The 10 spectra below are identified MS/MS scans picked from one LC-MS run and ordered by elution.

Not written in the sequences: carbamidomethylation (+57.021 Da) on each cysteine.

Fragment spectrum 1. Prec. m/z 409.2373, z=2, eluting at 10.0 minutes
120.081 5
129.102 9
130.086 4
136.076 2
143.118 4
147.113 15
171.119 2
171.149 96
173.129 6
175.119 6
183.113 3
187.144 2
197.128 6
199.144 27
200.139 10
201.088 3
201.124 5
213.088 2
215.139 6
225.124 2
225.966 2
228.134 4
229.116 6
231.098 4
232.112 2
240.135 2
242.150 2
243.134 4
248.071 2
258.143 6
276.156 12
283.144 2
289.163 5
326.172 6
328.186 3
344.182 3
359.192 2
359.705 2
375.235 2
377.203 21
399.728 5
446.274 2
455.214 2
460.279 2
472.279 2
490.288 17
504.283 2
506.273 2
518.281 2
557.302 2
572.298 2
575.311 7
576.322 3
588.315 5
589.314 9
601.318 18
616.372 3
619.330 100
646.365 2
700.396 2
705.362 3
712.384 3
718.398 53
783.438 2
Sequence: VVELTEK
Confidence: 0.99
Lower-ranked matches: none
Calculated monoisotopic mass: 816.4593 Da
Fragment ions: y1-H2O+ (129.102), y1-NH3+ (130.086), y1+ (147.113), a2+ (171.149), int. LT-CO (187.144), int. LT-H2O (197.128), b2+ (199.144), int. VE-CO (201.124), int. TE-H2O (213.088), int. LT (215.139), int. EL-H2O (225.124), int. VE (229.116), int. TE (231.098), int. EL (243.134), y2-H2O+ (258.143), y2+ (276.156), int. ELT-H2O (326.172), b3+ (328.186), int. ELT (344.182), y3-H2O+ (359.192), y6++ (359.705), y3+ (377.203), y4-H2O+ (472.279), y4+ (490.288), y5-H2O+ (601.318), y5+ (619.330), y6+ (718.398)

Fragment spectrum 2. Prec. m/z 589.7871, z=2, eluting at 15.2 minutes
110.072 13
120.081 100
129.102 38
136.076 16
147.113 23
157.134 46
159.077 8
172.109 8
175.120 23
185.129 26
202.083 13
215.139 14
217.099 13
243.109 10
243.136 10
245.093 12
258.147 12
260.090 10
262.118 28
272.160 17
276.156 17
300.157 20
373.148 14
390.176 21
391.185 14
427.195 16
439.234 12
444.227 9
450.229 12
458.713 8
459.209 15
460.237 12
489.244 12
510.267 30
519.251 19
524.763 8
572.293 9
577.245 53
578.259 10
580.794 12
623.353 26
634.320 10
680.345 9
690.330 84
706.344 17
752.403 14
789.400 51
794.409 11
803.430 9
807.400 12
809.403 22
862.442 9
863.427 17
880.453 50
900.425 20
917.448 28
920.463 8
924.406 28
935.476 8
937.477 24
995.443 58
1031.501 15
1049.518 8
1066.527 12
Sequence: FNQVLGEDEK
Confidence: 0.99
Lower-ranked matches: none
Calculated monoisotopic mass: 1177.5615 Da
Fragment ions: imm(F) (120.081), y1-H2O+ (129.102), y1+ (147.113), b2-NH3+ (245.093), y2-H2O+ (258.147), b2+ (262.118), y2+ (276.156), int. LGE (300.157), b3-NH3+ (373.148), b3+ (390.176), y3+ (391.185), y8-H2O++ (450.229), b4+ (489.244), y5+ (577.245), y6+ (690.330), y7+ (789.400), y8-NH3+ (900.425), y8+ (917.448), y9+ (1031.501)

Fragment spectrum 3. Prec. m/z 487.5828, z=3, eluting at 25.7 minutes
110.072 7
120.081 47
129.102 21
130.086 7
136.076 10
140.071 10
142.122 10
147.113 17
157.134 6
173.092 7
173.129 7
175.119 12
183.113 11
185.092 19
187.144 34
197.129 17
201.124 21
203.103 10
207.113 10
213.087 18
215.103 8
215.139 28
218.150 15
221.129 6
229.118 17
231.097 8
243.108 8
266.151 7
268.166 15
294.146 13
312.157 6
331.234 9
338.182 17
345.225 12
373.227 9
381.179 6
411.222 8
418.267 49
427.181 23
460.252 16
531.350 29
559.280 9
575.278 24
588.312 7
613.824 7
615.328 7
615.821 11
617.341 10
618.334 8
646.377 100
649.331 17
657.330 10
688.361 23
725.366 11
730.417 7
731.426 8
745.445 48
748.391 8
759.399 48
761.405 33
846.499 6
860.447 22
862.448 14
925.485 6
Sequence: FSGMLTVHQAVDR
Confidence: 0.90
Lower-ranked matches: none
Calculated monoisotopic mass: 1459.7242 Da
Fragment ions: imm(H) (110.072), imm(F) (120.081), y1+ (175.119), a2+ (207.113), y4+ (460.252), y5+ (588.312), y11++ (613.824), y12++ (657.330), y6+ (725.366), y8+ (925.485)

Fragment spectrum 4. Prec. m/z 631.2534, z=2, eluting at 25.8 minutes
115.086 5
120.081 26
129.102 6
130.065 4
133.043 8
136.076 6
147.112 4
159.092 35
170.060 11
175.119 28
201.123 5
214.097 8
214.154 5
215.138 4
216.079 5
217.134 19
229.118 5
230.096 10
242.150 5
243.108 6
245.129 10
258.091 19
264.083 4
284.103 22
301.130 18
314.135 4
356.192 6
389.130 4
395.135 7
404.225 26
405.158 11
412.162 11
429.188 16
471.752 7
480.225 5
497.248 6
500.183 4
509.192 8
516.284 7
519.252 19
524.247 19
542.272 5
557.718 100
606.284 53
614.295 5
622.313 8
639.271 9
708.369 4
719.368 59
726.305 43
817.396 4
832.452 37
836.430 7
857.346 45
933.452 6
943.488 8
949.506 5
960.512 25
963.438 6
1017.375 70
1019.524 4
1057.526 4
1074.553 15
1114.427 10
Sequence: FPCMSDAYDR
Confidence: 0.99
Lower-ranked matches: none
Calculated monoisotopic mass: 1260.4903 Da
Fragment ions: imm(F) (120.081), imm(C(cam)) (133.043), imm(Y) (136.076), y1+ (175.119), a2+ (217.134), int. PC-CO (230.096), b2+ (245.129), int. PC (258.091), int. PCM (389.130), b3+ (405.158), y8-H2O++ (500.183), y8++ (509.192), y4+ (524.247), y9++ (557.718), y5+ (639.271), y6+ (726.305), y7+ (857.346), y8+ (1017.375), y9+ (1114.427)

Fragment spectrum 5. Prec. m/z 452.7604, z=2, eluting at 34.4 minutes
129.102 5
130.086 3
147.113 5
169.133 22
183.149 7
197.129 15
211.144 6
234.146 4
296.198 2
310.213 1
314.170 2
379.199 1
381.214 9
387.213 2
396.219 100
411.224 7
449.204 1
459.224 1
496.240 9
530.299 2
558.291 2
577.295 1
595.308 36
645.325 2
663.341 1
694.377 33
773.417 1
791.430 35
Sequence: IPVVDFSK
Confidence: 0.99
Lower-ranked matches: none
Calculated monoisotopic mass: 903.5066 Da
Fragment ions: y1-H2O+ (129.102), y1-NH3+ (130.086), y1+ (147.113), int. PV-CO (169.133), a2+ (183.149), int. PV (197.129), b2+ (211.144), y2+ (234.146), int. PVV (296.198), b3+ (310.213), int. VVD (314.170), y3+ (381.214), y7-H2O++ (387.213), y7++ (396.219), int. PVVD (411.224), int. VDFS (449.204), y4+ (496.240), int. PVVDF (558.291), y5-H2O+ (577.295), y5+ (595.308), int. PVVDFS (645.325), y6+ (694.377), y7-H2O+ (773.417), y7+ (791.430)

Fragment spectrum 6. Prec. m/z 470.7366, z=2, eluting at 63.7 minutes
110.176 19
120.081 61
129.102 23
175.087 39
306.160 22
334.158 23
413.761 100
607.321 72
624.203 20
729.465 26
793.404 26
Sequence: FWDLFGR
Confidence: 0.90
Lower-ranked matches: none
Calculated monoisotopic mass: 939.4603 Da
Fragment ions: imm(F) (120.081), a2+ (306.160), b2+ (334.158), y5+ (607.321), y6+ (793.404)

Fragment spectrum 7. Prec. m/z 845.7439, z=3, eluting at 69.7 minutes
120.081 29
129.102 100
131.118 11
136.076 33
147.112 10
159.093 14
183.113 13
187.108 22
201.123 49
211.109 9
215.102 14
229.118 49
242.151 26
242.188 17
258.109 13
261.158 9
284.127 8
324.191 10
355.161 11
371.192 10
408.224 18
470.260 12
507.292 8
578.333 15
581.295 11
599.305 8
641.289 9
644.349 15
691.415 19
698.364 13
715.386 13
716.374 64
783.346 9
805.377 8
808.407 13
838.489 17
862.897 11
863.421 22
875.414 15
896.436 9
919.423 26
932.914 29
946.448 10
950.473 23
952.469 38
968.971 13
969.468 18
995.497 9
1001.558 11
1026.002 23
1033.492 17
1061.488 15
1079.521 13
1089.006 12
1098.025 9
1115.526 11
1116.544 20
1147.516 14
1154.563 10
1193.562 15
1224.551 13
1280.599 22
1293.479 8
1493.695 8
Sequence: EVLQEVLDTDLSNESFPFSTHK
Confidence: 0.99
Lower-ranked matches: none
Calculated monoisotopic mass: 2534.2177 Da
Fragment ions: imm(F) (120.081), y1-H2O+ (129.102), y1+ (147.112), a2+ (201.123), b2-H2O+ (211.109), b2+ (229.118), b3-H2O+ (324.191), int. LQE (371.192), b4+ (470.260), b5-H2O+ (581.295), b5+ (599.305), b6+ (698.364), y6+ (716.374), y14++ (805.377), y15++ (862.897), y16++ (919.423), y8+ (950.473), y17++ (968.971), y17++ isotope (969.468), y18++ (1033.492), y9-H2O+ (1061.488), y9+ (1079.521), y19-NH3++ (1089.006), y10+ (1193.562), y11+ (1280.599)
Apparently also in the isolation window: LEFQGVPGGGWWYDACAGANLNR [z=3] - y6+ (644.349), y7+ (715.386), y8+ (875.414), y9+ (946.448), y11+ (1224.551)

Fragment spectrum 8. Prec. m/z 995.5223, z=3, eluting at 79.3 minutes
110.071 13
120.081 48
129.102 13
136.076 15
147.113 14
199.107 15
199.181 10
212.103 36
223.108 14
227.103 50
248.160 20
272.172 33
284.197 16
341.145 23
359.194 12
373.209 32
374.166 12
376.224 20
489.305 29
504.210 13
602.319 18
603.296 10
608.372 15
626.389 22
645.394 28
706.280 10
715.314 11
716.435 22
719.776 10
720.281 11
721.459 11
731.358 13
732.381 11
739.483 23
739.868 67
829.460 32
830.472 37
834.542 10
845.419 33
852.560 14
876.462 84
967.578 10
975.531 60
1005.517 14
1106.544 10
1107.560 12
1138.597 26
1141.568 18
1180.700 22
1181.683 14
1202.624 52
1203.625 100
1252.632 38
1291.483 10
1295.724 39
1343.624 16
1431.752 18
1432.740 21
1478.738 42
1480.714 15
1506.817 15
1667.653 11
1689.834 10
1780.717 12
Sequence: LLGLGTALLDNVDPNPENYVCAGVIQTK
Confidence: 0.99
Lower-ranked matches: none
Calculated monoisotopic mass: 2983.5325 Da
Fragment ions: y1-H2O+ (129.102), imm(Y) (136.076), y1+ (147.113), int. PE-CO (199.107), a2+ (199.181), int. PN (212.103), int. PE (227.103), y2+ (248.160), b3+ (284.197), int. NPE (341.145), y3-NH3+ (359.194), y3+ (376.224), y4+ (489.305), int. PENY (504.210), b7-H2O+ (608.372), b7+ (626.389), y6+ (645.394), y7+ (716.435), b8-H2O+ (721.459), y13-NH3++ (731.358), y13++ (739.868), b9-H2O+ (834.542), y15++ (845.419), b9+ (852.560), y8+ (876.462), b10+ (967.578), y9+ (975.531), y10+ (1138.597), b12+ (1180.700), y11+ (1252.632), b13+ (1295.724), y13+ (1478.738), b15+ (1506.817), y15+ (1689.834)

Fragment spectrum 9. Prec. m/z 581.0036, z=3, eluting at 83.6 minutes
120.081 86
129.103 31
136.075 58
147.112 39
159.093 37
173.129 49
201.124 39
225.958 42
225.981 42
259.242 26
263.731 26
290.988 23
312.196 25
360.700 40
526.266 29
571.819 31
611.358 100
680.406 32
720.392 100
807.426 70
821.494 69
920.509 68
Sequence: WPTLLPILSPDYVVK
Confidence: 0.90
Lower-ranked matches: none
Calculated monoisotopic mass: 1739.9862 Da
Fragment ions: y1-H2O+ (129.103), imm(Y) (136.075), y1+ (147.112), imm(W) (159.093), y3++ (173.129), int. LS (201.124), y6++ (360.700), b5+ (611.358), y6+ (720.392), y7+ (807.426), b7+ (821.494), y8+ (920.509)

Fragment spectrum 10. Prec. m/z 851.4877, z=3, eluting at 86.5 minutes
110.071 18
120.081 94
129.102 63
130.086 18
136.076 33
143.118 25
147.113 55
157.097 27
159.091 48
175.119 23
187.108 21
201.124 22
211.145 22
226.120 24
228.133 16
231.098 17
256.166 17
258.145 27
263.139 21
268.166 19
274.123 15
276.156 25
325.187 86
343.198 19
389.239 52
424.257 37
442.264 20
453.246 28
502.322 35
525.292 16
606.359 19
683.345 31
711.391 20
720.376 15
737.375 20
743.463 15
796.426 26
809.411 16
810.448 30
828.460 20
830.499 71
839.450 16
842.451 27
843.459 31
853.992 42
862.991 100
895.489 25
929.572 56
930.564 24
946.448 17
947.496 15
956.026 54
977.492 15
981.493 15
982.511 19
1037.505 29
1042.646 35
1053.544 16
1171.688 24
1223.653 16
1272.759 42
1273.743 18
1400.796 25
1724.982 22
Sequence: GVVSVSLWPGAVQTELVSQLILEK
Confidence: 0.90
Lower-ranked matches: none
Calculated monoisotopic mass: 2551.4261 Da
Fragment ions: a2+ (129.102), y1-NH3+ (130.086), y1+ (147.113), b2+ (157.097), imm(W) (159.091), int. VS (187.108), int. SL (201.124), int. PGA (226.120), int. VQ (228.133), int. TE (231.098), b3+ (256.166), y2-H2O+ (258.145), y2+ (276.156), b4-H2O+ (325.187), b4+ (343.198), y3+ (389.239), b5-H2O+ (424.257), b5+ (442.264), int. PGAVQ (453.246), y4+ (502.322), y6+ (743.463), b8-H2O+ (810.448), b8+ (828.460), y7+ (830.499), y16-H2O++ (853.992), y16++ (862.991), y8+ (929.572), y17++ (956.026), y9+ (1042.646), y10+ (1171.688), y12+ (1400.796), y16+ (1724.982)

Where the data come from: The biological source of the sample is Scophthalmus maximus. Recorded for this sample: material: liver lipid droplets; time: 48 hours post-injection; treatment: PBS injection (control). The sample was digested using trypsin. Instrument: Q Exactive HF; fragmentation: HCD.